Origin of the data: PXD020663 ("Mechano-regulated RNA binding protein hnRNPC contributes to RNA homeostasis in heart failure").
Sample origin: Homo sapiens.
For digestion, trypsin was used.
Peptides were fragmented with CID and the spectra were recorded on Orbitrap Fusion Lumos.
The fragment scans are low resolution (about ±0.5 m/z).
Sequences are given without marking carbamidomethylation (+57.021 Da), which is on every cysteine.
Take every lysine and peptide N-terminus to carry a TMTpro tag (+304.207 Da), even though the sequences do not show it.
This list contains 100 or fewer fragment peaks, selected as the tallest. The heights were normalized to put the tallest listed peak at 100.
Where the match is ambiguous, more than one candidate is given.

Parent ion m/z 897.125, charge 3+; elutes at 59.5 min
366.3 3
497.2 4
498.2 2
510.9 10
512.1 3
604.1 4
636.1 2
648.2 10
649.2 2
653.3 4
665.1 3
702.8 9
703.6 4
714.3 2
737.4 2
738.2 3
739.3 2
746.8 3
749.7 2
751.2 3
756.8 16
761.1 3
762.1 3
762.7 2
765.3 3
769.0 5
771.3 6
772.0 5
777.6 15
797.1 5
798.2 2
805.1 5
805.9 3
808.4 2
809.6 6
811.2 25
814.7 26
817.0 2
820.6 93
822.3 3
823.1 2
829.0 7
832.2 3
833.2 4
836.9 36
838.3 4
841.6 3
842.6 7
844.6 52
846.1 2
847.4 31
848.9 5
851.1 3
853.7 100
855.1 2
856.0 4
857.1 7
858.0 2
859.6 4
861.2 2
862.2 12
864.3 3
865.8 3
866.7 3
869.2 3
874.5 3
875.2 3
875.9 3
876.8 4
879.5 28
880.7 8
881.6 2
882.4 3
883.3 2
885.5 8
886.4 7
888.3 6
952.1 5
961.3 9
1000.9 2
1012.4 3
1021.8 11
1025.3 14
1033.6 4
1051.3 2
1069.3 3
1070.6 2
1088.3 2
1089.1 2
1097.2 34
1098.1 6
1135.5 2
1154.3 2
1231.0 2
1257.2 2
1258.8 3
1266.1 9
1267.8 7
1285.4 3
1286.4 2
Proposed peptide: TIETRDGEVVSEATQQQH(+15.99)EVL
Match probability: 40%
Ions assigned:
| m/z | ion |
|---|---|
| 853.7 | b20³⁺ |
| 820.6 | b19³⁺ |
| 879.5 | y7-H2O |
| 811.2 | b12²⁺ |
| 777.6 | b18³⁺ |
| 1025.3 | b16²⁺ |
| 1021.8 | y18²⁺ |
| 510.9 | b6²⁺ |
| 648.2 | b3 |
| 702.8 | b10²⁺ |
| 961.3 | b15²⁺ |
| 880.7 | y7-H2O iso1 |
| 649.2 | b3 iso1 |